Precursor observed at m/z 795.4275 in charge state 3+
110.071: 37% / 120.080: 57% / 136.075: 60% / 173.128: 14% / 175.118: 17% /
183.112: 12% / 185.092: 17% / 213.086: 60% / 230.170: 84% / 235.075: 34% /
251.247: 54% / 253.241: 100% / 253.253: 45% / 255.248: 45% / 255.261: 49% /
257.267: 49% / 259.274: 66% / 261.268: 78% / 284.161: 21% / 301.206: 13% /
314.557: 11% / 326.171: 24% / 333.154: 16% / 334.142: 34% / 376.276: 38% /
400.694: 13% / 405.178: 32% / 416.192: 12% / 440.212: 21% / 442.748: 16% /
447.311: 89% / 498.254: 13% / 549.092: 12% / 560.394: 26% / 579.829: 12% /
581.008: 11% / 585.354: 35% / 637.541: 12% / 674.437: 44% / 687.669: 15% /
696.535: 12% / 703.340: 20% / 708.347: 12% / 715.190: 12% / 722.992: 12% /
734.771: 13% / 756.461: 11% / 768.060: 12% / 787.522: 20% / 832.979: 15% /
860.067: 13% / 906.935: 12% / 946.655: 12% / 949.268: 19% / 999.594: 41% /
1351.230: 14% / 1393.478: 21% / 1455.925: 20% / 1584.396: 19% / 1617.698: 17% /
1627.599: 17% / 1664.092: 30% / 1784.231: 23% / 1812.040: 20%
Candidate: M[+15.9949]SVAINAFTVTAYPDINIAK[+229.1629]
Reliability: 0.99
Mods: oxidation on M1 and a TMT 6/10/11-plex tag on K20
Theoretical neutral mass: 2383.2660 Da
Mass error: -2.2 ppm
Intensity explained: 35%
Residues the ladder does not order: M1-S2, I5-A7, F8-Y13, P14-D15
Peak identities:
m/z 120.08: immonium F
m/z 136.08: immonium Y
m/z 230.17: whole tag
m/z 235.08: b2
m/z 326.17: int. PDI
m/z 333.15: int. NAF
m/z 334.14: b3
m/z 376.28: y1
m/z 405.18: b4
m/z 440.21: int. PDIN
m/z 447.31: y2
m/z 560.39: y3
m/z 674.44: y4
m/z 703.34: b7
m/z 787.52: y5
m/z 999.59: y7

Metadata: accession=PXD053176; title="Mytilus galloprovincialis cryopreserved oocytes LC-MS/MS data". The sample material stems from Mytilus galloprovincialis. Sample conditions: material: oocytes; multiplexed conditions: seawater control, DMSO 1.5 M, ethylene glycol 1.5 M, each cryoprotectant with flash freezing or monitored slow freezing; fraction: 5. The proteins underwent trypsin digestion. The mass spectrometer used for acquisition was LTQ Orbitrap Elite.